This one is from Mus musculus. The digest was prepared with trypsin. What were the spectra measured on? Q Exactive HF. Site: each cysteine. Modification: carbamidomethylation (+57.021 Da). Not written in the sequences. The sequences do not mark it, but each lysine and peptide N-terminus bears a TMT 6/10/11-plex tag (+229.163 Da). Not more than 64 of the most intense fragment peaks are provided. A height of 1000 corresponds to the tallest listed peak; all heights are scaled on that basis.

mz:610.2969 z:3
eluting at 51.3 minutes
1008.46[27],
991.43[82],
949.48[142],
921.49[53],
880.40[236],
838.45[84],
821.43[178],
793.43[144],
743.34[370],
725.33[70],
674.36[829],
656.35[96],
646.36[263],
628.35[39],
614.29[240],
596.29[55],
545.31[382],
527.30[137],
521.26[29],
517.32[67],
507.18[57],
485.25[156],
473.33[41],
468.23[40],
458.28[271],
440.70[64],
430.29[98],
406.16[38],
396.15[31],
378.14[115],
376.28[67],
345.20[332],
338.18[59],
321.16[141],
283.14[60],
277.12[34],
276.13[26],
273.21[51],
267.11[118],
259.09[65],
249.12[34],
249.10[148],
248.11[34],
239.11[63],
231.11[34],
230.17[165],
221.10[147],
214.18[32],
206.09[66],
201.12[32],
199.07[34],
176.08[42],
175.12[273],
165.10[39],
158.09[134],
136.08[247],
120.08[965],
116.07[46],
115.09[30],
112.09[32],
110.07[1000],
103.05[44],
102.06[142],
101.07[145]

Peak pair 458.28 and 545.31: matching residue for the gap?
The spacing of 87.03 matches serine (S), whose residue mass is 87.03.

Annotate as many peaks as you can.
175.12  y1
338.18  y2
485.25  y3
614.29  y4
743.34  y5
880.40  y6
440.70  y6^2
1008.46  y7
345.20  b1
458.28  b2
545.31  b3
674.36  b4
821.43  b5
949.48  b6
158.09  y1-NH3
321.16  y2-NH3
468.23  y3-NH3
596.29  y4-H2O
725.33  y5-H2O
991.43  y7-NH3
527.30  b3-H2O
656.35  b4-H2O
430.29  a2
517.32  a3
646.36  a4
793.43  a5
921.49  a6
201.12  internal IS
239.11  internal HE-CO
249.10  internal HE-H2O
249.12  internal EF-CO
259.09  internal EE
267.11  internal HE
276.13  internal FQ
277.12  internal EF
378.14  internal HEE-H2O
396.15  internal HEE
406.16  internal EEF
101.07  Q immonium
102.06  E immonium
110.07  H immonium
112.09  R-NH3 immonium
120.08  F immonium
136.08  Y immonium
230.17  whole tag

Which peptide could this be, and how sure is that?
DISEFQHEEFYR - 0.99

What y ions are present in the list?
y1, y2, y3, y4, y5, y6 and y7.

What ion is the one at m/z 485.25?
At m/z 485.25: y3, corresponding to the last 3 residues (FYR), charge 1+.

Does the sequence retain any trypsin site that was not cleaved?
Count: 0.

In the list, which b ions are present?
b1, b2, b3, b4, b5 and b6.